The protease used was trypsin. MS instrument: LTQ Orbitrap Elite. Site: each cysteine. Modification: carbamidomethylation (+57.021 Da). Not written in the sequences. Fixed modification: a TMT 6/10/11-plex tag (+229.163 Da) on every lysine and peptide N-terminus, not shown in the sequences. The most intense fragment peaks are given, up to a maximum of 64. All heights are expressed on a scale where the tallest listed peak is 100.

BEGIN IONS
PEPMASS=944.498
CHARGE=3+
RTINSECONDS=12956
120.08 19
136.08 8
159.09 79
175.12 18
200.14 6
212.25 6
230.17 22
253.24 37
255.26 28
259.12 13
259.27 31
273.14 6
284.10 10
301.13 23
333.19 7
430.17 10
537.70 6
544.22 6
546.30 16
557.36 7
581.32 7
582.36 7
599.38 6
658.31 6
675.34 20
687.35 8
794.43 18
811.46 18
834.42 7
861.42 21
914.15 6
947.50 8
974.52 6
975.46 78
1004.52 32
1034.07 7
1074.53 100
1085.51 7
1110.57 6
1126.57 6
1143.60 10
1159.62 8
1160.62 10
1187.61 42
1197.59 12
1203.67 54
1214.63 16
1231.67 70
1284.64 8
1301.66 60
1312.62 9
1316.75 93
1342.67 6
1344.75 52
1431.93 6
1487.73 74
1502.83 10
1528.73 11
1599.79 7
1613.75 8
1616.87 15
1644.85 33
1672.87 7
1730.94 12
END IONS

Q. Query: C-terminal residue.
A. Residue: arginine (R).

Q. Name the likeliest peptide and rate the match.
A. NVRPDYVSAIWNIVNWENVASR
Confidence: almost certain, 99%
Other candidates: nothing close

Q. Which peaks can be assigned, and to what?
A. 1074.53 = y9 | 1316.75 = a10 | 159.09 = immonium W | 975.46 = y8 | 1487.73 = y12 | 1231.67 = b9 | 1301.66 = y11 | 1203.67 = a9 | 1344.75 = b10 | 1187.61 = y10 | 1644.85 = b12 | 301.13 = internal WN | 230.17 = cleaved tag | 861.42 = y7 | 675.34 = y6 | 175.12 = y1 | 811.46 = b5 | 794.43 = b5-NH3 | 546.30 = y5 | 1214.63 = b9-NH3 | 1616.87 = a12 | 430.17 = internal NWE | 1160.62 = b8 | 1143.60 = b17++ | 136.08 = immonium Y | 1284.64 = y11-NH3 | 582.36 = b3-NH3 | 333.19 = y3 | 273.14 = internal WN-CO | 599.38 = b3 | 658.31 = y6-NH3 | 974.52 = b6

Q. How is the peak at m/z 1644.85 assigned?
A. What appears at m/z 1644.85 is b12, namely the first 12 residues (NVRPDYVSAIWN), charge 1+.

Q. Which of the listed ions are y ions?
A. y1, y3, y5, y6, y7, y8, y9, y10, y11 and y12.

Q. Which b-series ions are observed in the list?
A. b3, b5, b6, b8, b9, b10, b12 and b17.